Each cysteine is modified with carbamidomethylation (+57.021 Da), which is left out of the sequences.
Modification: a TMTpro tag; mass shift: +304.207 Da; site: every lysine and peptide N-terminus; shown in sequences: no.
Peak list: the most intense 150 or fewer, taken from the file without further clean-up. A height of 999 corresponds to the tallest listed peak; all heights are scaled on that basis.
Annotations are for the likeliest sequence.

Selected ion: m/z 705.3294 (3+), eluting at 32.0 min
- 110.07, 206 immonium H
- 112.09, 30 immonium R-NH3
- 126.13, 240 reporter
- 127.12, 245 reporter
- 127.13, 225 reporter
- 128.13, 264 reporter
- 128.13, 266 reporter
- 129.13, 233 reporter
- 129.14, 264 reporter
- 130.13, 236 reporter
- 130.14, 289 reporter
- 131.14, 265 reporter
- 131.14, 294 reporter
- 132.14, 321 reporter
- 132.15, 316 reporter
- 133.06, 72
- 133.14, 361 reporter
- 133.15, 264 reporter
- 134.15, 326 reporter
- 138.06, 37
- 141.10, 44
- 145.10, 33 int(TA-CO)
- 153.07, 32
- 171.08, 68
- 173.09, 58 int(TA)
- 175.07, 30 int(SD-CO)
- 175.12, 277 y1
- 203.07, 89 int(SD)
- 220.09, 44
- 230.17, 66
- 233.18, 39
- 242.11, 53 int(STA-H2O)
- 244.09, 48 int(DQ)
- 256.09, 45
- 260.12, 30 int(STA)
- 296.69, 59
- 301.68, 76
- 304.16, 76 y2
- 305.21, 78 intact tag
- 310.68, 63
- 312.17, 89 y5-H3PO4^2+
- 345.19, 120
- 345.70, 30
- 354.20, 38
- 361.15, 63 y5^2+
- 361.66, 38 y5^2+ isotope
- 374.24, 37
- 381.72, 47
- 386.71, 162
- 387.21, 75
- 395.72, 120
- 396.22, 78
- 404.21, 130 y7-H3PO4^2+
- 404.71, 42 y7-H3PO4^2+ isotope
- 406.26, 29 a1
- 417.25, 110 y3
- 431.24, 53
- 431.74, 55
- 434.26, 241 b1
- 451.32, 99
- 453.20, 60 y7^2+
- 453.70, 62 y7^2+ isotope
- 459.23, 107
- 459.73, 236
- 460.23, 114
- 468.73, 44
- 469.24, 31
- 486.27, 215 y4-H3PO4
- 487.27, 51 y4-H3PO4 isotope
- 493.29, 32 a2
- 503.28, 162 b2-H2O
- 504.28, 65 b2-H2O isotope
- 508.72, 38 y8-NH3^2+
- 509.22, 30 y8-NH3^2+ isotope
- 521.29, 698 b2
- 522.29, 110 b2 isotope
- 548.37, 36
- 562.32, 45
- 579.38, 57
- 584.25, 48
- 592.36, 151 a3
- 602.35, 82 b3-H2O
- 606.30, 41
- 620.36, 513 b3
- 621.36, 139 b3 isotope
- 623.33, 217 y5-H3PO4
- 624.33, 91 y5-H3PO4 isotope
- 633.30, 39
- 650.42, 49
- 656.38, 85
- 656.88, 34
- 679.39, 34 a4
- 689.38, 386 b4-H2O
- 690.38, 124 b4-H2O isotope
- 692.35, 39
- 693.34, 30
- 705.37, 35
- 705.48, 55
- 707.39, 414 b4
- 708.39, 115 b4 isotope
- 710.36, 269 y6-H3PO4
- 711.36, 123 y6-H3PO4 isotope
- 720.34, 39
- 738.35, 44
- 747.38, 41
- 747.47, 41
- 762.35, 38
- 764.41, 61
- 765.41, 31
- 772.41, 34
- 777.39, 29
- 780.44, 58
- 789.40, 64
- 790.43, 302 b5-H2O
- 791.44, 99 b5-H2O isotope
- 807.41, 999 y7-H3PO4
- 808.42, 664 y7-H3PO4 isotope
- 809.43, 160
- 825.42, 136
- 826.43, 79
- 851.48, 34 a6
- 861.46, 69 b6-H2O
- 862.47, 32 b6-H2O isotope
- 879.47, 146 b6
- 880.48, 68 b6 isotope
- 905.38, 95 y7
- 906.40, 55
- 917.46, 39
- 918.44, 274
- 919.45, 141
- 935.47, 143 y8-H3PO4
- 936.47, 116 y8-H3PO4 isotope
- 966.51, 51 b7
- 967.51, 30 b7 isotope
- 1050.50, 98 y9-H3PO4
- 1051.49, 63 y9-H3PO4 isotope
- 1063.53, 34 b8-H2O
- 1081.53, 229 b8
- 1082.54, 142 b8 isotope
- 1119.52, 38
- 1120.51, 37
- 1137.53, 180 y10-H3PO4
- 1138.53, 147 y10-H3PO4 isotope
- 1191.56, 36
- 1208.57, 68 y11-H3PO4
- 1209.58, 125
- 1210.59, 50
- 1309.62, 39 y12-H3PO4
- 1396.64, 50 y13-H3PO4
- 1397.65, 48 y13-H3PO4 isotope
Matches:
#1 ESVSTASDQPSHS(+79.97)LER: 0.99
Mods: phosphorylation on S13 | Molecular formula: C77[13C]7H138N23[15N]2O36P | Calculated mass: 2112.9649 Da | Precursor mass error: +0.7 ppm | Share of listed intensity explained: 77% | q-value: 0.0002 | From protein: Partitioning defective 3 homolog (PARD3, Q8TEW0) | Position in protein: 961-976

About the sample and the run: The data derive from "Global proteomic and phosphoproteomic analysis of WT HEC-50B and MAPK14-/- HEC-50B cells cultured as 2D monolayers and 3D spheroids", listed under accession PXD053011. Biological source: Homo sapiens. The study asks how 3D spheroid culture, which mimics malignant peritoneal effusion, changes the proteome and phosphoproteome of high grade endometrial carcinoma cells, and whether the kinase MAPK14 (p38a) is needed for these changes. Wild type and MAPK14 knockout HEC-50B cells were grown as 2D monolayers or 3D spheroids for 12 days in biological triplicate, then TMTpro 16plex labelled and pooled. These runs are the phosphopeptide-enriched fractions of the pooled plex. Sample details: strain: HEC-50B; material: cells; time: 12 days culture; extract: phosphopeptides (Fe-NTA enrichment); mixed conditions: wild type and MAPK14 knockout, 2D monolayer and 3D spheroid; fraction: 3. Enzymatic digestion was performed using trypsin. The instrument was Orbitrap Exploris 480, and the fragmentation method was HCD.